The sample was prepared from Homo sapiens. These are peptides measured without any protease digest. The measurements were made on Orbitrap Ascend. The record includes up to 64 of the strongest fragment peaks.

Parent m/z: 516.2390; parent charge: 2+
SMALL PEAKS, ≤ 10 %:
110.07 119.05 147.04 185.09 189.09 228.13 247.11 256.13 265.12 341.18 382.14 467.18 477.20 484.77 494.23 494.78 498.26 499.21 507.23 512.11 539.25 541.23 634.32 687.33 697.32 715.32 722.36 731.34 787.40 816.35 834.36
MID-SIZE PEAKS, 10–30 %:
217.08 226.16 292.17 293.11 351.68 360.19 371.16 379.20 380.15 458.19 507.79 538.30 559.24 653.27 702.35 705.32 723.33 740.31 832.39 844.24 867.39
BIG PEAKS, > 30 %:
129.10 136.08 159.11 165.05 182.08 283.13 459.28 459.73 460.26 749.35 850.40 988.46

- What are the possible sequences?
  YKSPASDTY [99%]

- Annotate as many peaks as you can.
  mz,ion
136.08,imm(Y)
182.08,y1
749.35,b7
850.40,b8
283.13,y2
832.39,b8-H2O
292.17,b2
379.20,b3
740.31,y7
371.16,internal-PASD
653.27,y6
380.15,y3-H2O
265.12,y2-H2O
731.34,b7-H2O
467.18,y4-H2O
634.32,b6
256.13,internal-SPA
507.23,parent-H2O²⁺

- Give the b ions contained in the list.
  b2, b3, b6, b7 and b8.